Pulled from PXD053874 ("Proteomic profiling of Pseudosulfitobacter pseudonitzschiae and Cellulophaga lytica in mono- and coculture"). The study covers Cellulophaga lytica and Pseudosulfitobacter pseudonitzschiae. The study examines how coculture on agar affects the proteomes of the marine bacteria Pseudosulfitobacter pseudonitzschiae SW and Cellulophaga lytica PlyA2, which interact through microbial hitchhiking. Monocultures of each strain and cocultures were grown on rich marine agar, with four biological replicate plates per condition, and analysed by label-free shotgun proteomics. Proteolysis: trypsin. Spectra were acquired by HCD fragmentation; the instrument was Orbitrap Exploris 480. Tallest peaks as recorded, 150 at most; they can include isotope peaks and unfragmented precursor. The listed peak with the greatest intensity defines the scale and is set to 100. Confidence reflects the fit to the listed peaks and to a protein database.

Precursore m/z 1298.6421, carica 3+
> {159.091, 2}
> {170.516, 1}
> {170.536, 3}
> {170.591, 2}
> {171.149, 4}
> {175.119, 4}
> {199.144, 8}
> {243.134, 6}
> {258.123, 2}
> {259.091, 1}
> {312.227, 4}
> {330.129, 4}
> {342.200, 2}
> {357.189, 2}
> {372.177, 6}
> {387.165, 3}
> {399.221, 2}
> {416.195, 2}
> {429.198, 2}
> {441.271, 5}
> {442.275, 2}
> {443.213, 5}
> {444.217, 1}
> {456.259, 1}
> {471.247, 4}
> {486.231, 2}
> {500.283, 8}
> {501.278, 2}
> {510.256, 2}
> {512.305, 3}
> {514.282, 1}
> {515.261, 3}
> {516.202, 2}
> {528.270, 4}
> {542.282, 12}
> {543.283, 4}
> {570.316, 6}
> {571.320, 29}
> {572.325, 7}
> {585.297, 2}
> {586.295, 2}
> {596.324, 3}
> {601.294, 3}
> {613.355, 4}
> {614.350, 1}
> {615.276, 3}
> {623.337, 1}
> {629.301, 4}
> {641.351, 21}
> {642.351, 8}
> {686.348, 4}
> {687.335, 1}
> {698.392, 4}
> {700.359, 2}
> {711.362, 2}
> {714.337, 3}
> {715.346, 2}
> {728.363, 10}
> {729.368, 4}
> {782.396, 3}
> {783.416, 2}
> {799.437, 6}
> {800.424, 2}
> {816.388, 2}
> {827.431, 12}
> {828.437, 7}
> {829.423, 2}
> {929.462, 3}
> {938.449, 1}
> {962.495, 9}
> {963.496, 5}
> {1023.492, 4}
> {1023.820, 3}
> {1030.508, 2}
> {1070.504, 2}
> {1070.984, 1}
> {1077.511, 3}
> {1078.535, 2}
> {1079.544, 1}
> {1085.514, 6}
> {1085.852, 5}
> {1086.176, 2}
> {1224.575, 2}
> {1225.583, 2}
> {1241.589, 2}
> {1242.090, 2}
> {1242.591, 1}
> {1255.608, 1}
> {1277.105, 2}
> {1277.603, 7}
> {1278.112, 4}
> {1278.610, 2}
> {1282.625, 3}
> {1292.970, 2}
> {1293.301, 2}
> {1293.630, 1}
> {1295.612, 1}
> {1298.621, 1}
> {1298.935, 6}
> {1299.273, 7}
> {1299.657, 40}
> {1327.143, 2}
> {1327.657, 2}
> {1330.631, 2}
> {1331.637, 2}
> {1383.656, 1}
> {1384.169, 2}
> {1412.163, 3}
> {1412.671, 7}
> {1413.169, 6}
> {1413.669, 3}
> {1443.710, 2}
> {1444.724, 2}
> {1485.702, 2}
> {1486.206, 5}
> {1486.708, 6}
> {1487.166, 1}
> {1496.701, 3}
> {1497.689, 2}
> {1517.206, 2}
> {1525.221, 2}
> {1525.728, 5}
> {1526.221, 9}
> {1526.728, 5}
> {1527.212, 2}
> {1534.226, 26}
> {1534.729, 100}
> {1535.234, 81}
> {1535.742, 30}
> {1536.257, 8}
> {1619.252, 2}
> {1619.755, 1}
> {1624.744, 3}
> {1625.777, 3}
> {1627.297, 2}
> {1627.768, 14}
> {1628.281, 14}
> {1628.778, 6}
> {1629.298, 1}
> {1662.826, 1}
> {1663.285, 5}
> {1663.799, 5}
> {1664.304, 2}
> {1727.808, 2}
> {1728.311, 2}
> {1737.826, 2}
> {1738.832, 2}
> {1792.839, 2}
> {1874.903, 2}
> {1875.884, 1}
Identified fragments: 175.119 -> y1 +R, 500.283 -> y4 +PVE, 571.320 -> y5 +A, 686.348 -> y6 +D, 799.437 -> y7 +L, 962.495 -> y8 +Y, 1077.511 -> y9 +D, 1224.575 -> y10 +F, 1295.612 -> y11 +A, 1496.701 -> y13 +SN, 1624.744 -> y14 +Q, 1737.826 -> y15 +I, 1874.903 -> y16 +H, 1241.589 -> y21^2, 1277.105 -> y22^2 +A, 1383.656 -> y24^2 +NV, 1412.163 -> y25^2 +G, 1485.702 -> y26^2 +F, 1534.226 -> y27^2 +P, 1627.297 -> y28^2 +W, 1662.826 -> y29^2 +A, 199.144 -> b2 +VV, 312.227 -> b3 +L, 441.271 -> b4 +E, 570.316 -> b5 +E, 641.351 -> b6 +A, 827.431 -> b7 +W, 782.396 -> y7-17, 1277.603 -> y11-18, 1525.221 -> y27-18^2, 1525.728 -> y27-17^2, 623.337 -> b6-18, 1225.583 -> b11-17, 1625.777 -> b15-17, 1070.504 -> b19-17^2, 1327.143 -> b24-17^2, 171.149 -> a2, 613.355 -> a6, 1292.970 -> parent-17^3, 243.134 -> internal LE, 258.123 -> internal AW, 259.091 -> internal EE, 330.129 -> internal EEA, 342.200 -> internal VLE, 372.177 -> internal LEE, 387.165 -> internal EAW, 416.195 -> internal PFGN, 443.213 -> internal LEEA, 471.247 -> internal VLEE, 515.261 -> internal ITYH, 586.295 -> internal PFGNVA, 159.091 -> immonium W, 442.275 -> b4 iso1, 444.217 -> internal LEEA iso1, 572.325 -> y5 iso1, 642.351 -> b6 iso1, 828.437 -> b7 iso1, 963.496 -> y8 iso1, 1242.090 -> y21^2 iso1, 1242.591 -> y21^2 iso2, 1278.610 -> y11-18 iso1, 1293.301 -> parent-17^3 iso1, 1293.630 -> parent-17^3 iso2, 1384.169 -> y24^2 iso1, 1412.671 -> y25^2 iso1, 1413.169 -> y25^2 iso2, 1413.669 -> y25^2 iso3, 1486.206 -> y26^2 iso1, 1486.708 -> y26^2 iso2, 1526.221 -> y27-17^2 iso1, 1526.728 -> y27-17^2 iso2, 1738.832 -> y15 iso1
Best candidate: VVLEEAWPFGNVATEITYHIQSNAFDYLDAPVER
Est. probability: 99%
Mods: none
Theoretical neutral mass: 3892.8948 Da
Precursor mass error: +2.5 ppm
Intensity explained: 41%
Backbone bonds with an ion: 24 of 33
Taxon: Cellulophaga lytica
Observed mass: 3892.904 Da
Residues whose order the peaks leave open: N11-V12, T14-Y18, S22-N23, P31-E33